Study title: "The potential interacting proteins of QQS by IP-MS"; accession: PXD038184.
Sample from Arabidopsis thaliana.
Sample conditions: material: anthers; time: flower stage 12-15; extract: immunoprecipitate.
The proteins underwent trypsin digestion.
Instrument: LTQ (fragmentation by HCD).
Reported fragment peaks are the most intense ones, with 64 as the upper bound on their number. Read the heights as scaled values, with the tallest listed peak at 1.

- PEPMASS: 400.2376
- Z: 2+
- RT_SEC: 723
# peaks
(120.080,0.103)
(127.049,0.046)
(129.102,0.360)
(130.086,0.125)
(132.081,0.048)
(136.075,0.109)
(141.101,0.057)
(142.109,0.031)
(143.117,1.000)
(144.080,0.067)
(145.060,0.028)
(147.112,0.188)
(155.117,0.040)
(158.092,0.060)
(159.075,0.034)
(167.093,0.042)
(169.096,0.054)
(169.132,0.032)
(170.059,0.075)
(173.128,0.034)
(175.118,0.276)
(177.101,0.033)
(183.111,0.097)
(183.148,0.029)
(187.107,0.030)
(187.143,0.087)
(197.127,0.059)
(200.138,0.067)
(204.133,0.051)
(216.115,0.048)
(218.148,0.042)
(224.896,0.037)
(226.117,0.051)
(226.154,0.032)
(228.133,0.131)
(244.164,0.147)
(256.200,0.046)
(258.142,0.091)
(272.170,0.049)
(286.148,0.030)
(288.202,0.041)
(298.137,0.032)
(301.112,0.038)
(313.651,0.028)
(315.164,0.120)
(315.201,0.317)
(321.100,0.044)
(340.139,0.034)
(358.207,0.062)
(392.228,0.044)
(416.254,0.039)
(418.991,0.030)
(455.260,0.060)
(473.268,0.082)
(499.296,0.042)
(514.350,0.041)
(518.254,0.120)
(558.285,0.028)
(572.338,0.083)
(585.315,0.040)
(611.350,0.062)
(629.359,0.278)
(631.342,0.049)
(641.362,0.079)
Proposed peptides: {"[+57.0215]-IGVGTPAK": "90%"}
Mods: carbamidomethylation on the N-terminus; Molecular formula: C35H62N10O11; Precursor mass error: +0.9 ppm; Intensity explained: 55%; Backbone bonds with an ion: 6 of 7; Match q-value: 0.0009; Neutral mass: 798.461 Da
Fragment annotation: 129.10 (y1-H2O); 130.09 (y1-NH3); 141.10 (PA-CO internal); 143.12 (a1); 147.11 (y1); 159.08 (GT internal); 169.10 (PA internal); 200.14 (a2); 218.15 (y2); 228.13 (b2); 258.14 (VGT internal); 315.16 (GVGT internal); 315.20 (y3); 455.26 (y5-H2O); 473.27 (y5); 572.34 (y6); 611.35 (y7-H2O); 629.36 (y7)